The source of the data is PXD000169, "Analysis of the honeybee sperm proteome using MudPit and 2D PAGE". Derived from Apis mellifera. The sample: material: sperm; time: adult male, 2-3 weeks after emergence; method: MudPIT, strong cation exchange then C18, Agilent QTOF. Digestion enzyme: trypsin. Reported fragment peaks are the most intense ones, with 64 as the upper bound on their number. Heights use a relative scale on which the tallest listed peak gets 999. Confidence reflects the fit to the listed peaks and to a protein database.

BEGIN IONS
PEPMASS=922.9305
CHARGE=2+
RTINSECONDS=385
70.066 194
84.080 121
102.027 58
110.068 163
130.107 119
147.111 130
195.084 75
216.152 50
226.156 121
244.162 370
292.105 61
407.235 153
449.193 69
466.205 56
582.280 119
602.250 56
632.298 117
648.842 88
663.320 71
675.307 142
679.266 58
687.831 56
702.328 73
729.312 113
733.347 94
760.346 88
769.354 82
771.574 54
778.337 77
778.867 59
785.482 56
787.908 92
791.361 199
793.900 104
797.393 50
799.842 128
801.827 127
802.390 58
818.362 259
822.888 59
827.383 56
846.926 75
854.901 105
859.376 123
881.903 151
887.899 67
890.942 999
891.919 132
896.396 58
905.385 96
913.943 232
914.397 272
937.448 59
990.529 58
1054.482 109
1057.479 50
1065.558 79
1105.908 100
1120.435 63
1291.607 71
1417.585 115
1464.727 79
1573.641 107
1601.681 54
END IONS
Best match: HGDRIPDEKNEM[Oxidation]YPK
Confidence: secure
Formula: C78H121N23O27S | Monoisotopic mass: 1843.8523 Da | Backbone bonds with an ion: 7 of 14 | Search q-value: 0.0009 | Order not shown by the fragments: H1-G2, D3-R4, I5-D7, E8-E11
Ion assignments:
* 70.066 = Imm-P
* 84.080 = Imm-K-NH3
* 110.068 = Imm-H
* 147.111 = y1
* 195.084 = b2
* 226.156 = y2-H2O
* 244.162 = y2
* 292.105 = b3-H2O
* 407.235 = y3
* 449.193 = b4-NH3
* 466.205 = b4
* 733.347 = y6-CH4SO
* 791.361 = b7
* 913.943 = precursor-H2O++
* 914.397 = precursor-NH3++
* 1054.482 = y8
* 1291.607 = b11
* 1601.681 = b13